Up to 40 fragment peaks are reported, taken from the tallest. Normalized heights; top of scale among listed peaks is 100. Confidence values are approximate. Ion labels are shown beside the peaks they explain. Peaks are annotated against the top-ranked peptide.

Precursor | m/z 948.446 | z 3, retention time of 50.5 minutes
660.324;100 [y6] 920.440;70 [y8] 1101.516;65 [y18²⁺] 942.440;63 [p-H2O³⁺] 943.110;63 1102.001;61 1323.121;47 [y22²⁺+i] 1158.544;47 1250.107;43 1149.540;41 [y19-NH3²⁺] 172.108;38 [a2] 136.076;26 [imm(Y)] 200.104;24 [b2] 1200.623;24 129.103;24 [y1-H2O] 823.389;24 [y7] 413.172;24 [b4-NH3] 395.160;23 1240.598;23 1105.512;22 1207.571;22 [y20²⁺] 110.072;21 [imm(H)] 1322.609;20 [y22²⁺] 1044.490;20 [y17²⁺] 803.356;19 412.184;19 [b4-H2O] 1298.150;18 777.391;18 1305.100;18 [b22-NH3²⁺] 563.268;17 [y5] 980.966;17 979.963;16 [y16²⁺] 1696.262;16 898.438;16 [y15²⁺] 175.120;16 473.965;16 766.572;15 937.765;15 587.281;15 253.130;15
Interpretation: QATEVLNEYFYSHLNNPYPSEEAK
Probability: 0.90
Competing matches: nothing close
PTMs: none; Chemical formula: C128H183N31O43; Calculated monoisotopic mass: 2842.3086 Da; Matched intensity: 60%; Source protein: Pre-B-cell leukemia transcription factor 4 (PBX4, Q9BYU1); Organism: Homo sapiens; Neutral mass: 2842.316 Da

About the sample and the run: This sample is of Homo sapiens origin. Protein digestion was performed with trypsin. Fragmentation mode: HCD.